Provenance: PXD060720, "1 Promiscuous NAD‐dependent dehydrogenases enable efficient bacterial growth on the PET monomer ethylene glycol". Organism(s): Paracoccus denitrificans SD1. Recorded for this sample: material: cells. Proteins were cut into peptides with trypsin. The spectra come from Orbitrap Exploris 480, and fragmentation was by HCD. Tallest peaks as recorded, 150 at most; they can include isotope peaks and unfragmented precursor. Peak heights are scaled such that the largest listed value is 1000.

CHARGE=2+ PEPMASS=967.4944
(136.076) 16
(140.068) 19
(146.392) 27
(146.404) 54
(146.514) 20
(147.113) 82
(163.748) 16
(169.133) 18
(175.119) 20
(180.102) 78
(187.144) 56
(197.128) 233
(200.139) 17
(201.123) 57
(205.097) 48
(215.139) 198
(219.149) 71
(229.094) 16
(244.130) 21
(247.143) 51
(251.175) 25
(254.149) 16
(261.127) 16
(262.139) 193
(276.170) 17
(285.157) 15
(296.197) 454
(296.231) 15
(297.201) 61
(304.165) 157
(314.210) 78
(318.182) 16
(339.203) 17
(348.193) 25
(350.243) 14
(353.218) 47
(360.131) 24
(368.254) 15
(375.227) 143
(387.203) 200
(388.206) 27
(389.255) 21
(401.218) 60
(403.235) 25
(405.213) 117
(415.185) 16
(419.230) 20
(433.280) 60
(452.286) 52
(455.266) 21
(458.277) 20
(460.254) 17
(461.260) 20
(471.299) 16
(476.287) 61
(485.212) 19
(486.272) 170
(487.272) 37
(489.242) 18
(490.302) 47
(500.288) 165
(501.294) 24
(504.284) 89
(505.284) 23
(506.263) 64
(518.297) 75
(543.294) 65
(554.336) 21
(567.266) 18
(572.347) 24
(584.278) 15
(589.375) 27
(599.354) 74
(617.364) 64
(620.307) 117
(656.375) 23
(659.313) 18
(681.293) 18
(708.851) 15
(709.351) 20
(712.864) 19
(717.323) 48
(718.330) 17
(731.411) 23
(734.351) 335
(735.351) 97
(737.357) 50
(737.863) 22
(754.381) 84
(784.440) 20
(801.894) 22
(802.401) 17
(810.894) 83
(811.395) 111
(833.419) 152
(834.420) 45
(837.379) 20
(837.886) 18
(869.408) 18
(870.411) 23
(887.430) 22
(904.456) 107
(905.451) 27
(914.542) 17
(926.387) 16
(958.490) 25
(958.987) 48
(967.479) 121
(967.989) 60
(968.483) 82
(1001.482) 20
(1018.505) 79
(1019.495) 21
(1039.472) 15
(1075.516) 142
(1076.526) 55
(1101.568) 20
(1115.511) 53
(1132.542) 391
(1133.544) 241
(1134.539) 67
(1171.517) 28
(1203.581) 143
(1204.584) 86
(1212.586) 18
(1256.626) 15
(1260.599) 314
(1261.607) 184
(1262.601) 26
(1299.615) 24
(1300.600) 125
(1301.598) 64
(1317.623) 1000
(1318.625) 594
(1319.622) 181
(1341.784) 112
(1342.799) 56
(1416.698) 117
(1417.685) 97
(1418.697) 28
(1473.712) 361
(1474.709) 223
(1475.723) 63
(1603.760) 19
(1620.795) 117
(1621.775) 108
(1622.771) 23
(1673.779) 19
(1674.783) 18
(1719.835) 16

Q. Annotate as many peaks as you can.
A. y14+ at 1317.62, y14+ 13C at 1318.63, b3-H2O+ at 296.20, y11+ at 1132.54, y16+ at 1473.71, y6+ at 734.35, y13+ at 1260.60, y11+ 13C at 1133.54, b2-H2O+ at 197.13, y16+ 13C at 1474.71, b2+ at 215.14, y2+ at 262.14, y13+ 13C at 1261.61, y14+ 13C2 at 1319.62, b5-H2O+ at 500.29, VFG internal at 304.17, y7+ at 833.42, y3+ at 375.23, y12+ at 1203.58, y10+ at 1075.52, y14-NH3+ at 1300.60, y15+ at 1416.70, y5+ at 620.31, TVFG internal at 405.21, y17+ at 1620.80, y17++ 13C at 811.40, y8+ at 904.46, y6+ 13C at 735.35, y12+ 13C at 1204.58, y17++ at 810.89, y1+ at 147.11, y9+ at 1018.51, b3+ at 314.21, b5+ at 518.30, b6-H2O+ at 599.35, VF-CO internal at 219.15, y11+ 13C2 at 1134.54, b6+ at 617.36, y4+ at 506.26, y14-NH3+ 13C at 1301.60, y16+ 13C2 at 1475.72, b3-H2O+ 13C at 297.20, TV internal at 201.12, a2+ at 187.14, y10+ 13C at 1076.53, y11-NH3+ at 1115.51, VF internal at 247.14, y16++ at 737.36, FG internal at 205.10, y6-NH3+ at 717.32, precursor-NH3++ at 958.99, a5+ at 490.30, y7+ 13C at 834.42, a6+ at 589.38, y13+ 13C2 at 1262.60, VFGV internal at 403.24, TVF internal at 348.19, precursor-H2O++ at 958.49, y14-H2O+ at 1299.62, b5-H2O+ 13C at 501.29, NNM internal at 360.13, b8+ at 731.41, b7-H2O+ at 656.38, y16++ 13C at 737.86, y17-H2O++ at 801.89, y8-NH3+ at 887.43, y2-H2O+ at 244.13, y15++ 13C at 709.35, b9-H2O+ at 784.44, y9-NH3+ at 1001.48, b13+ at 1101.57, y17-NH3+ at 1603.76, y4-NH3+ at 489.24, y14++ at 659.31, y6-NH3+ 13C at 718.33, y17-H2O++ 13C at 802.40, NN internal at 229.09, y18+ at 1719.84, NAV internal at 285.16, y15++ at 708.85

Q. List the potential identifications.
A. ITVFGVGGAGGNAVNNMIDK
Posterior probability: 99%
Other possibilities: none

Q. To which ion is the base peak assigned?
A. m/z 1317.623 corresponds to y14+, i.e. the last 14 residues (GGAGGNAVNNMIDK), charge 1+.